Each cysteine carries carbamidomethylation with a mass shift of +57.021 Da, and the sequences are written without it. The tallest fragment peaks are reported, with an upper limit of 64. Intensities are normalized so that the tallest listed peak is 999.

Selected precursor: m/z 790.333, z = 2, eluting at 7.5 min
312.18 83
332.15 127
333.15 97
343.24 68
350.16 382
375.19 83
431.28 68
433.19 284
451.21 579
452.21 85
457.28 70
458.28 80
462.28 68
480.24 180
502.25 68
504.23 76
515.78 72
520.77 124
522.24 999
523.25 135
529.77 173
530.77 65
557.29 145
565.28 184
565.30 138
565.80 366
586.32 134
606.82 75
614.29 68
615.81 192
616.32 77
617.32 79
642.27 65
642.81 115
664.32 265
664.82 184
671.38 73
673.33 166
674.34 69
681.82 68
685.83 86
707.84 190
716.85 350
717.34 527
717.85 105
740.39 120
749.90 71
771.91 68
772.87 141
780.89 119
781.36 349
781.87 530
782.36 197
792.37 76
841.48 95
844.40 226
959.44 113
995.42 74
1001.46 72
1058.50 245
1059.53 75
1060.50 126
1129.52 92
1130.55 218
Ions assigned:
m/z 350.16: y3+
m/z 451.21: y4+
m/z 522.24: y5+
m/z 457.28: b4+
m/z 586.32: b5+
m/z 844.40: b7+
m/z 959.44: b8+
m/z 480.24: b8++
m/z 1058.50: b9+
m/z 529.77: b9++
m/z 1129.52: b10+
m/z 565.28: b10++
m/z 615.81: b11++
m/z 673.33: b12++
m/z 716.85: b13++
m/z 332.15: y3-H2O+
m/z 433.19: y4-H2O+
m/z 504.23: y5-H2O+
m/z 781.36: precursor-H2O++
m/z 452.21: y4+ 13C
m/z 523.25: y5+ 13C
m/z 1059.53: b9+ 13C
Ranking: {"KAQEEEEDVATDSE": "99%"}
Chemical formula: C62H98N16O32
Cleavages seen: 9 of 13
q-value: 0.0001
Source protein: Protein YRO2 (YRO2, P38079)
Precursor neutral mass: 1578.651 Da

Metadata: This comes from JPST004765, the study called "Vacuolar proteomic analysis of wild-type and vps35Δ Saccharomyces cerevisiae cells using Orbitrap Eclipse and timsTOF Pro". The sample material stems from Saccharomyces cerevisiae. Vacuoles isolated from stationary-phase yeast cells; label-free LC-MS/MS acquired on Orbitrap Eclipse and timsTOF Pro for cross-validation. Conditions of this sample: strain: BY4741; material: isolated vacuoles; genotype: vps35 deletion; time: stationary phase. The proteins had been digested by trypsin. Expect fragment mass errors of up to 0.5 m/z.